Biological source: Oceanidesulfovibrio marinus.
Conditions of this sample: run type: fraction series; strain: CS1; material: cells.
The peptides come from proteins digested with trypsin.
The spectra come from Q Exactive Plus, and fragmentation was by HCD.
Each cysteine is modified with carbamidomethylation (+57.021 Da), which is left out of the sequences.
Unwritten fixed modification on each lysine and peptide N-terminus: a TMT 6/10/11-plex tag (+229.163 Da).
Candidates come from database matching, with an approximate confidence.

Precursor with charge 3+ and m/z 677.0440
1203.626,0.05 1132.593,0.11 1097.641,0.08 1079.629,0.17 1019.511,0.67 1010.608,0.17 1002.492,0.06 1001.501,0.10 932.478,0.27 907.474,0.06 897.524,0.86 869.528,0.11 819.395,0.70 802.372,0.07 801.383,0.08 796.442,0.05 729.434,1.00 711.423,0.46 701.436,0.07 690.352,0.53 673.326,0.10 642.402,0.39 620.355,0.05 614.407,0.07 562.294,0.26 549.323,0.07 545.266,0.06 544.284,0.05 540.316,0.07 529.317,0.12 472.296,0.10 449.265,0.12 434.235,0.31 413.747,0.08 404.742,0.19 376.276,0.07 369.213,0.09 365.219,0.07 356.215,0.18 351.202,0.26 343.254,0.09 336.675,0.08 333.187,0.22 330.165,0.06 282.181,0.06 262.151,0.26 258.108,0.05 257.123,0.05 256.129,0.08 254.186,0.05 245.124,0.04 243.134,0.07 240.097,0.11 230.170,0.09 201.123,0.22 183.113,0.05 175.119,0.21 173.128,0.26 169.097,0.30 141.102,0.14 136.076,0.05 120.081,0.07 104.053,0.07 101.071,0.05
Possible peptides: {"IEGLSPAISLEQQTASR": "confident, 99%"}
Mods: only the fixed ones
Backbone bonds with an ion: 16 of 16
Residues whose order the peaks leave open: none
Marked peaks: 175.119 [y1], 262.151 [y2], 333.187 [y3], 434.235 [y4], 562.294 [y5], 690.352 [y6], 819.395 [y7], 932.478 [y8], 1019.511 [y9], 1132.593 [y10], 1203.626 [y11], 343.254 [b1], 472.296 [b2], 529.317 [b3], 642.402 [b4], 729.434 [b5], 897.524 [b7], 1010.608 [b8], 1097.641 [b9], 245.124 [y2-NH3], 544.284 [y5-H2O], 545.266 [y5-NH3], 673.326 [y6-NH3], 336.675 [y6-H2O++], 801.383 [y7-H2O], 802.372 [y7-NH3], 1001.501 [y9-H2O], 1002.492 [y9-NH3], 711.423 [b5-H2O], 1079.629 [b9-H2O], 614.407 [a4], 701.436 [a5], 869.528 [a7], 141.102 [internal PA-CO], 169.097 [internal PA], 173.128 [internal LS-CO], 183.113 [internal LS-H2O], 201.123 [internal LS], 240.097 [internal EQ-H2O], 243.134 [internal LE], 256.129 [internal SPA], 257.123 [internal QQ], 258.108 [internal EQ], 282.181 [internal PAI], 330.165 [internal SLE], 369.213 [internal LSPA], 101.071 [imm(Q)], 230.170 [tag ion]